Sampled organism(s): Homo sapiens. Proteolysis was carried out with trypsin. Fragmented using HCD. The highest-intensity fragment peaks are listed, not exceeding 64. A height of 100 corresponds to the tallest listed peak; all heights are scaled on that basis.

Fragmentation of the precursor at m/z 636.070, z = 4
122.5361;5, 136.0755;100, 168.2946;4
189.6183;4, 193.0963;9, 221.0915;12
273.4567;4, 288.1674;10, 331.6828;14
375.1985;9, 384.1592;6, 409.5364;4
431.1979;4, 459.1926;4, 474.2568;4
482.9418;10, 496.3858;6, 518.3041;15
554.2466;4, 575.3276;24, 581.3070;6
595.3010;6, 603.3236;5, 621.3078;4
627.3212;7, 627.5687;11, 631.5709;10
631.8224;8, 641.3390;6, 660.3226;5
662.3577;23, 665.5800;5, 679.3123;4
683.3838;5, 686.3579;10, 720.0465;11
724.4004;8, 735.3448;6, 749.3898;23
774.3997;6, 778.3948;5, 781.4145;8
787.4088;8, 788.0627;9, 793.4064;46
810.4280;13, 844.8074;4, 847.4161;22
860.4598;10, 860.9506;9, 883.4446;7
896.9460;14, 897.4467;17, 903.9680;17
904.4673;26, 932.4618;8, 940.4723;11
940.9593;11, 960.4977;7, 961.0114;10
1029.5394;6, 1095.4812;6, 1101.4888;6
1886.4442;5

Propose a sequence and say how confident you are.
YGYTHLSTGDLLRSEVSSGSARGK
Assignment confidence: 99%
Lower-ranked matches: none found

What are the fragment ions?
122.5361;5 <unknown>, 136.0755;100 <immonium Y>, 168.2946;4 <unknown>
189.6183;4 <unknown>, 193.0963;9 <a2>, 221.0915;12 <b2>
273.4567;4 <unknown>, 288.1674;10 <y6^2>, 331.6828;14 <y7^2>
375.1985;9 <y8^2>, 384.1592;6 <b3>, 409.5364;4 <unknown>
431.1979;4 <unknown>, 459.1926;4 <unknown>, 474.2568;4 <unknown>
482.9418;10 <y14^3>, 496.3858;6 <unknown>, 518.3041;15 <y5>
554.2466;4 <unknown>, 575.3276;24 <y6>, 581.3070;6 <unknown>
595.3010;6 <unknown>, 603.3236;5 <unknown>, 621.3078;4 <unknown>
627.3212;7 <b17^3>, 627.5687;11 <unknown>, 631.5709;10 <p-H2O^4>
631.8224;8 <p-NH3^4>, 641.3390;6 <unknown>, 660.3226;5 <unknown>
662.3577;23 <y7>, 665.5800;5 <unknown>, 679.3123;4 <unknown>
683.3838;5 <unknown>, 686.3579;10 <y20^3>, 720.0465;11 <y21^3>
724.4004;8 <unknown>, 735.3448;6 <b6>, 749.3898;23 <y8>
774.3997;6 <y22^3>, 778.3948;5 <unknown>, 781.4145;8 <y15^2>
787.4088;8 <unknown>, 788.0627;9 <unknown>, 793.4064;46 <y23^3>
810.4280;13 <unknown>, 844.8074;4 <unknown>, 847.4161;22 <b15^2>
860.4598;10 <y17^2>, 860.9506;9 <unknown>, 883.4446;7 <unknown>
896.9460;14 <b16^2>, 897.4467;17 <b16^2 M+1>, 903.9680;17 <y18^2>
904.4673;26 <y18^2 M+1>, 932.4618;8 <unknown>, 940.4723;11 <b17^2>
940.9593;11 <unknown>, 960.4977;7 <y19^2>, 961.0114;10 <unknown>
1029.5394;6 <unknown>, 1095.4812;6 <b10>, 1101.4888;6 <unknown>
1886.4442;5 <unknown>

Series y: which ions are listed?
y5, y6, y7, y8, y14, y15, y17, y18, y19, y20, y21, y22 and y23.